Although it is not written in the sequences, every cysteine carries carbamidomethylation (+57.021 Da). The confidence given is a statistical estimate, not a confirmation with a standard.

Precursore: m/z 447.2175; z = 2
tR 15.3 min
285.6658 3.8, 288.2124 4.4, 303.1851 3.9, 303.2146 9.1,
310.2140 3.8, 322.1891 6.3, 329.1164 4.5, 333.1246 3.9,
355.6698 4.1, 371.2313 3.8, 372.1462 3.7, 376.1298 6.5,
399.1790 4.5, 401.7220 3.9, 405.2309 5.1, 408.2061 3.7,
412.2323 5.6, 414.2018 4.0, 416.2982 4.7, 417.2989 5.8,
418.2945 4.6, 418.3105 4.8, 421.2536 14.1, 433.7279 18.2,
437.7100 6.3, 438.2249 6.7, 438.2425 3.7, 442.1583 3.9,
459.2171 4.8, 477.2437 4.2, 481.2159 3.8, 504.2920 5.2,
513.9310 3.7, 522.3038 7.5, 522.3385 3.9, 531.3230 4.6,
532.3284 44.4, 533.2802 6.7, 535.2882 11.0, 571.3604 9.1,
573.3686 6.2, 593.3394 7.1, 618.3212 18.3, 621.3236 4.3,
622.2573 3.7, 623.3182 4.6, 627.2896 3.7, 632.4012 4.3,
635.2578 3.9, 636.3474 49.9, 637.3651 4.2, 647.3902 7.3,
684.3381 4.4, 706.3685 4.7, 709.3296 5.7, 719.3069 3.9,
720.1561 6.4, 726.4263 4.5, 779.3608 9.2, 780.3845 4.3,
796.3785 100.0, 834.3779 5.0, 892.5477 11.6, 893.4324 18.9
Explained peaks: y3 at 421.2536, y4 at 522.3038, y5 at 636.3474, y6 at 796.3785, y4-H2O at 504.2920, precursor at 893.4324, int CNT at 376.1298
Proposed sequence: PCNTFVR (prob. 99%)
PTMs: only the fixed ones | Elemental formula: C38H60N12O11S | Theoretical neutral mass: 892.4225 Da | Precursor error: -2.3 ppm | Share of listed intensity explained: 36% | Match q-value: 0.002 | From protein: Keratin, type I cuticular Ha3-I (Krt33a, Q8K0Y2) | Position in protein: 398-404 | Organism: Mus musculus | Precursor neutral mass: 892.420 Da | Peptide ends: one end was not made by the enzyme

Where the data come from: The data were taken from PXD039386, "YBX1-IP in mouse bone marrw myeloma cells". The sample under study is from Mus musculus. Proteins interacting with YBX1 were immunoprecipitated from total lysate of mouse bone marrow myeloma cells using a YBX1 antibody and identified by mass spectrometry. Sample details: material: bone marrow myeloma cells; treatment: immunoprecipitation with anti-YBX1 antibody; extract: YBX1 immunoprecipitate, in-gel trypsin digest. The protein sample was treated with trypsin for digestion. Precursors were fragmented using CID; instrument: Q Exactive HF.